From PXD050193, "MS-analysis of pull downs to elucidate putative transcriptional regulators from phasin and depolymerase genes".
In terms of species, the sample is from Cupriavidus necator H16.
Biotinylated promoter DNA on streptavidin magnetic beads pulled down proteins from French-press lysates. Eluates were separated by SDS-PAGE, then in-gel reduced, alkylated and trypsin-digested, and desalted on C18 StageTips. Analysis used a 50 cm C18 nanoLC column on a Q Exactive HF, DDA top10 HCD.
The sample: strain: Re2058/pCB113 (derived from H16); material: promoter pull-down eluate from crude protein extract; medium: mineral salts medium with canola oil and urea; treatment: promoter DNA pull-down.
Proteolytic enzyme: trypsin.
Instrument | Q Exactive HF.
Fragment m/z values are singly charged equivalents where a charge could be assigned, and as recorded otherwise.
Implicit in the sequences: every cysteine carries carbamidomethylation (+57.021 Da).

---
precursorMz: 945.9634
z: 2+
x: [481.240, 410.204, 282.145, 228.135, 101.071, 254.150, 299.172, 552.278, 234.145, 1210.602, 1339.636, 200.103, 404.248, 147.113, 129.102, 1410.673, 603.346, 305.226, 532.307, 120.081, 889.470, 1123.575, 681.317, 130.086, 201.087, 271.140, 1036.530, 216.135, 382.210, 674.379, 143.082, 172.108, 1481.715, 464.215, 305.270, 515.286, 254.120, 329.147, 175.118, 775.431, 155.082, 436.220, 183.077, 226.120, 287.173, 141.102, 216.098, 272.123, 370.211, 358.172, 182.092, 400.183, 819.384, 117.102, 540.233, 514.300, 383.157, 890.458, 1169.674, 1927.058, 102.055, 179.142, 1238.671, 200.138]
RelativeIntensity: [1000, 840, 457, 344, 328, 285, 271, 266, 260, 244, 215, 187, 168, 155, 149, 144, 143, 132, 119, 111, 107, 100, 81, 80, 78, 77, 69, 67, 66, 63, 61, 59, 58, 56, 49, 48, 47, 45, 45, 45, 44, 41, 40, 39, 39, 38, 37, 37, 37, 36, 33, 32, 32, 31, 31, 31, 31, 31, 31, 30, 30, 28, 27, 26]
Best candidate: [Gln->pyro-Glu]-QAVQAAESSFNTAAQVASK
Posterior probability: 99%
Alternative assignments: none found
Precursor mass error: +0.2 ppm | Explained intensity: 91% | Bond coverage: 17 of 18 | From protein: Phasin (PHA-granule associated protein) (phaP4, Q0JZM1) | Organism: Cupriavidus necator | Measured neutral mass: 1889.912 Da
Peak identities: 147.113 (y1); 234.145 (y2); 404.248 (y4); 532.307 (y5); 603.346 (y6); 674.379 (y7); 775.431 (y8); 889.470 (y9); 1036.530 (y10); 1123.575 (y11); 1210.602 (y12); 1339.636 (y13); 1410.673 (y14); 1481.715 (y15); 890.458 (y18++); 183.077 (b2); 282.145 (b3); 410.204 (b4); 481.240 (b5); 552.278 (b6); 681.317 (b7); 129.102 (y1-H2O); 130.086 (y1-NH3); 216.135 (y2-H2O); 287.173 (y3-H2O); 514.300 (y5-H2O); 515.286 (y5-NH3); 464.215 (b5-NH3); 155.082 (a2); 254.150 (a3); 382.210 (a4); 143.082 (internal-AA); 172.108 (internal-QA-CO); 200.103 (internal-QA); 200.138 (internal-VQ-CO); 201.087 (internal-AE); 216.098 (internal-NT); 228.135 (internal-VQ); 271.140 (internal-QAA); 272.123 (internal-AAE); 299.172 (internal-AVQ); 358.172 (internal-NTAA); 370.211 (internal-AVQA); 400.183 (internal-QAAE); 101.071 (imm Q); 102.055 (imm E); 120.081 (imm F)